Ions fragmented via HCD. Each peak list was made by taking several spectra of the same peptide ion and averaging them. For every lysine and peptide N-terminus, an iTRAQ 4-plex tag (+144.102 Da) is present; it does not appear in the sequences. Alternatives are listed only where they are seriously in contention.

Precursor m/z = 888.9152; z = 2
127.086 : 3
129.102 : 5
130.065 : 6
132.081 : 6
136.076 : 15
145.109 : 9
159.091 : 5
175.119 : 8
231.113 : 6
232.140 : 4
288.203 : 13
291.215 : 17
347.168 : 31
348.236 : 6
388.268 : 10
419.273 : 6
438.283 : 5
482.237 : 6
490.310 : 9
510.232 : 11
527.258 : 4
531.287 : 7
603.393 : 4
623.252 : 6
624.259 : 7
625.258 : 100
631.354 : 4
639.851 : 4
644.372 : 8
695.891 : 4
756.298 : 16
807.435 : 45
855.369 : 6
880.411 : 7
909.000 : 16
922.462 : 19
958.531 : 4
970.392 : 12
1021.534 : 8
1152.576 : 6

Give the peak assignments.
[(175.12, "y1 +R"), (288.20, "y2 +L"), (531.29, "y4 +NE"), (644.37, "y5 +L"), (807.44, "y6 +Y"), (922.46, "y7 +D"), (1021.53, "y8 +V"), (1152.58, "y9 +M"), (232.14, "b1 +S"), (347.17, "b2 +D"), (510.23, "b3 +Y"), (625.26, "b4 +D"), (756.30, "b5 +M"), (855.37, "b6 +V"), (970.39, "b7 +D"), (482.24, "a3"), (231.11, "MV internal"), (136.08, "imm(Y)"), (145.11, "whole tag")]

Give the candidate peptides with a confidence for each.
SDYDMVDYLNELR
Est. probability: 99%
Other candidates: none